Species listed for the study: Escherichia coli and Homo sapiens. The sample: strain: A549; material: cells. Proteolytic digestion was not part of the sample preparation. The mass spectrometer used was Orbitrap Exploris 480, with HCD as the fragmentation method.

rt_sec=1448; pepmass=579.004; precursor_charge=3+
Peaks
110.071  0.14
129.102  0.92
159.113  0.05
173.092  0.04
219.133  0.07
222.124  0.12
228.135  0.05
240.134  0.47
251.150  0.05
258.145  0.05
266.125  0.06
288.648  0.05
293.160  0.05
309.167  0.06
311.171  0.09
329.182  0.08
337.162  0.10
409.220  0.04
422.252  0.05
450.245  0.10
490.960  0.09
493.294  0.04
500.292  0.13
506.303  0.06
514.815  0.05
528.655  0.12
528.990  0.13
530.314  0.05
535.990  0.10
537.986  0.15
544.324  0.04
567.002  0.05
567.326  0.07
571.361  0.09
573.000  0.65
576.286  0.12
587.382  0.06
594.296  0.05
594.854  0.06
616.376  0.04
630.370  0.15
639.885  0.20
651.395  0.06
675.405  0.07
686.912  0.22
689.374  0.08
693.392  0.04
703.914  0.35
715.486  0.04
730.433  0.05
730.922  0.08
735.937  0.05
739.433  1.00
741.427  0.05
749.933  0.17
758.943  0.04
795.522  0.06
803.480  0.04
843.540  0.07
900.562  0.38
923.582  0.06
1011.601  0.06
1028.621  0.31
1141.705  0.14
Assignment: EKAGAHLQGGAKRVIIS
Posterior probability: 99%
Also possible: nothing close
Mods: none | Theoretical neutral mass: 1733.9901 Da | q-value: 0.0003 | Protein: Glyceraldehyde-3-phosphate dehydrogenase (GAPDH, P04406) | Location: 106-122 | Measured neutral mass: 1733.990 Da | Order not shown by the fragments: G10-A11, R13-I15, I16-S17
What each peak is: y15(2+) (739.43), parent-H2O(3+) (573.00), b2-H2O (240.13), y9 (900.56), y14(2+) (703.91), y10 (1028.62), y12(2+) (639.89), b15-H2O(2+) (749.93), H immonium (110.07), y11 (1141.71), b6-H2O (576.29), y16(3+) (535.99), int(AGAH) (337.16), int(AHLQ) (450.25), y11(2+) (571.36), b3-H2O (311.17), b3 (329.18), b7-H2O (689.37), y15-NH3(2+) (730.92), y13(2+) (675.41), y8 (843.54), y2 (219.13), y10-NH3 (1011.60), int(GAH) (266.13), y10-NH3(2+) (506.30), y5 (587.38), int(HL) (251.15), b6 (594.30), y10(2+) (514.82), y15-H2O(2+) (730.43), b2 (258.15), b6-H2O(2+) (288.65), b8-H2O(2+) (409.22), y15(3+) (493.29), b14-H2O(2+) (693.39), b15(2+) (758.94), y16(2+) (803.48), y6 (715.49)